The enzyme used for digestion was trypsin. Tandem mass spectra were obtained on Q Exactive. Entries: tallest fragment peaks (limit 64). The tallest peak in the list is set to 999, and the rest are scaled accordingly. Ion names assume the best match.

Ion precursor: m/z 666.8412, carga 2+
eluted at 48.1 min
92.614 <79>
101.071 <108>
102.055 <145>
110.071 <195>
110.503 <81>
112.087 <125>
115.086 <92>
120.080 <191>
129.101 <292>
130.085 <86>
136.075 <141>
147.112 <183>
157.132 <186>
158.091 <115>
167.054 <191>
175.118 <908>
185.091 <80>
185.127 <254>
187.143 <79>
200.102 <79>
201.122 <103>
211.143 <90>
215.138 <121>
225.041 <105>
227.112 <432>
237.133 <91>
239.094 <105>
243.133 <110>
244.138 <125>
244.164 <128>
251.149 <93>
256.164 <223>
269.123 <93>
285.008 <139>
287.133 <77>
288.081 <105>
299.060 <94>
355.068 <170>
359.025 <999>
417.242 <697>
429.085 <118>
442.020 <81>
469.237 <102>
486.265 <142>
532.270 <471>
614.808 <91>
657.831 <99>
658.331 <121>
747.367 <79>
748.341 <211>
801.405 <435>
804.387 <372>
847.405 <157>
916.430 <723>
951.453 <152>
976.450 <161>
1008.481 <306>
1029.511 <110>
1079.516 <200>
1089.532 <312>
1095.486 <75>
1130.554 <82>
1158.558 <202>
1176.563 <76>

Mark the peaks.
imm(E) (102.06), imm(R-NH3) (112.09), y1-NH3 (158.09), y1 (175.12), int. VT (201.12), int. LE-CO (215.14), b2-NH3 (227.11), int. LE (243.13), b2 (244.14), y2-NH3 (287.13), y3 (417.24), b4-NH3 (469.24), b4 (486.27), y4 (532.27), y10-NH3²⁺ (614.81), parent-H2O²⁺ (657.83), parent-H2O²⁺ isotope (658.33), y6 (748.34), b7 (801.41), y7 (847.41), b8 (916.43), y8 (976.45), b9 (1029.51), y9 (1089.53), a10 (1130.55), b10 (1158.56)

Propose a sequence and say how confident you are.
SRLEVTDDLER (confidence 0.99)

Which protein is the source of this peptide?
Protein phosphatase 1A (PPM1A, A0A671WF98), residues 257 to 267.

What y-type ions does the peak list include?
y1, y3, y4, y6, y7, y8 and y9.